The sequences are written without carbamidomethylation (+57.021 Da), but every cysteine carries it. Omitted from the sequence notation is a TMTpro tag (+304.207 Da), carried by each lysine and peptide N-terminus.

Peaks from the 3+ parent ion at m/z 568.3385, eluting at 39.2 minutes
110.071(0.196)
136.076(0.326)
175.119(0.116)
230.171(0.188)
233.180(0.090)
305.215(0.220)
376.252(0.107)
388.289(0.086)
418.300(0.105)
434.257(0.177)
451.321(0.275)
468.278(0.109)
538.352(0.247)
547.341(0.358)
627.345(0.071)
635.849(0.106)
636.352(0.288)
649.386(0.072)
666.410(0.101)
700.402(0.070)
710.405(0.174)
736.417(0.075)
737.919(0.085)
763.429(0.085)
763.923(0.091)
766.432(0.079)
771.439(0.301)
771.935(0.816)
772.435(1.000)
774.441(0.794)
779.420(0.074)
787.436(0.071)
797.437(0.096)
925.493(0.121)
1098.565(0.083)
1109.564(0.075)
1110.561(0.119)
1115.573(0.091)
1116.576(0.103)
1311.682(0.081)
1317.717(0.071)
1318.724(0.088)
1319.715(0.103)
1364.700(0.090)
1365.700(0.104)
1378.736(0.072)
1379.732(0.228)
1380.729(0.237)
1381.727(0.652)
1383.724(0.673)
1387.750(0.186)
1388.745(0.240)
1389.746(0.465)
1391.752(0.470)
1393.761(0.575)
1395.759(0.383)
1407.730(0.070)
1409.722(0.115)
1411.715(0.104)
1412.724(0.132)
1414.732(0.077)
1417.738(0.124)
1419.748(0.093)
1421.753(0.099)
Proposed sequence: no confident match
Measured neutral mass: 1701.994 Da

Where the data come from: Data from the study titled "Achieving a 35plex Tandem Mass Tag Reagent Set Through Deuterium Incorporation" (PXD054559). Source species: Homo sapiens. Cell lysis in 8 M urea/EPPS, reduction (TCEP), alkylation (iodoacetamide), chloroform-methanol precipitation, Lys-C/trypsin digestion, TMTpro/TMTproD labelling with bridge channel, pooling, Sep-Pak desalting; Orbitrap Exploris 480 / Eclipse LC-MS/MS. Experimental condition: material: cells. Cleaved with trypsin. The technique used to fragment the peptides was HCD.